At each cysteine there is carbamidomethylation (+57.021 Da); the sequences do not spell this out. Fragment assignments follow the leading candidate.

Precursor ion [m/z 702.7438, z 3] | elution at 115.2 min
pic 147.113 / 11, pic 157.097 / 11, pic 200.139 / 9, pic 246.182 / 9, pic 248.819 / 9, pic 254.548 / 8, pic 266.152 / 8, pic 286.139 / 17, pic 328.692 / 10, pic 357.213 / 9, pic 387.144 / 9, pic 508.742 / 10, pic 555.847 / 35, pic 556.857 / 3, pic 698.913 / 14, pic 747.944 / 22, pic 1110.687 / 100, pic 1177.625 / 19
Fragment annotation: 147.113: y1; 157.097: b2; 246.182: y2; 286.139: internal GVE; 357.213: internal LKD; 555.847: y10^2+; 747.944: y14^2+; 1110.687: y10
Suggested sequence: VGVENLVDAVPQLKDIAVVK
Assignment confidence: 90%
Close rivals: -
Chemical formula: C95H164N24O29
Theoretical neutral mass: 2105.2096 Da
Precursor error: -0.0 ppm
Share of listed intensity explained: 68%
Observed mass: 2105.210 Da
Order not fixed by the main ion series: V1-G2, V3-L6, V7-V10, P11-V18

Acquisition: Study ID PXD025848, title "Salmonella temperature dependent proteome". The biological source of the sample is Salmonella enterica subsp. enterica serovar Typhimurium str. 14028S. Recorded for this sample: strain: 14028s (NCTC 12023); genotype: wild type; material: whole cell lysate; treatment: growth temperature 20 °C; medium: LB medium. The protein sample was treated with trypsin for digestion. Acquired on Q Exactive.